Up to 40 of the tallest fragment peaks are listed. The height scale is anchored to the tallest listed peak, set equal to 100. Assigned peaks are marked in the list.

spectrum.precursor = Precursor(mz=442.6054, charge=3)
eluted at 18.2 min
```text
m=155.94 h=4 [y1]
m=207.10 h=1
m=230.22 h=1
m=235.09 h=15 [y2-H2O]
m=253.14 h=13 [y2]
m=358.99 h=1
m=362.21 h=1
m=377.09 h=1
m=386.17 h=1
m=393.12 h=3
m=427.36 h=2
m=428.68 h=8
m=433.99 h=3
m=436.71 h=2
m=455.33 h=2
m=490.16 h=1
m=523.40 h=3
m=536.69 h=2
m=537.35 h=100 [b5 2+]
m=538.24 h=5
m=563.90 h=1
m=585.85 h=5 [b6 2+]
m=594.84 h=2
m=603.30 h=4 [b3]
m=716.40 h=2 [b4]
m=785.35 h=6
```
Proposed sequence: (+229.16)-EMLLK(+229.16)PH - 99%
Mass error: +0.1 ppm
Share of listed intensity explained: 76%
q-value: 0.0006
Source protein: Glycerate kinase (Glyctk, Q8QZY2)
Species: Mus musculus
Specificity: one end was not made by the enzyme

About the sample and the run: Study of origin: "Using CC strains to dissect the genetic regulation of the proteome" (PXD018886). The sample originates from Mus musculus. The sample: material: liver; strain: Collaborative Cross inbred strains (mixed); mixed: 10 Collaborative Cross mice of both sexes plus pooled reference channel. The proteins were cleaved with trypsin. Acquisition: CID on Orbitrap Fusion Lumos. Low-resolution MS/MS; allow 0.5 m/z on fragment masses.